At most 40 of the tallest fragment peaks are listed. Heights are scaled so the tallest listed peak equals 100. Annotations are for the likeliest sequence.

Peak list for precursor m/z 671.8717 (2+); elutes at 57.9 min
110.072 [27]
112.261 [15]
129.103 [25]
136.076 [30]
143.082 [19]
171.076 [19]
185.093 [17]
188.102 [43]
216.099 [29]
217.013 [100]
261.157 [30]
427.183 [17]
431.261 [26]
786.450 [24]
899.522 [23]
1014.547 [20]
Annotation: 261.157 = y2; 431.261 = y4; 786.450 = y7; 899.522 = y8; 1014.547 = y9; 216.099 = b2; 129.103 = y1-H2O; 427.183 = b4-NH3; 188.102 = a2
Sequence: NTLDLNQIAVNK
P(correct): 0.99
Modifications: none
Formula: C57H99N17O20
Precursor mass error: +2.7 ppm
Share of listed intensity explained: 51%
Cleavages seen: 6 of 11
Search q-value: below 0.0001
Protein: Glycoside hydrolase family 25 protein (IGS65_004515, A0AAX1K624)
Protein positions: 256-267
Organism: Streptococcus mutans
Neutral mass: 1341.729 Da
Order not shown by the fragments: N1-T2, N6-I8, A9-V10, N11-K12

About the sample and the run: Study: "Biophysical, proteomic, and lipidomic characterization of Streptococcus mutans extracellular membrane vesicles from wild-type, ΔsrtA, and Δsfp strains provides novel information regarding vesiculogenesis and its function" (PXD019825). The sample comes from Streptococcus mutans serotype C. Sample conditions: material: cytoplasmic membrane; medium: Terleckyj defined medium; genotype: sfp deletion. The sample was digested using trypsin. The spectra were recorded on Q Exactive HF.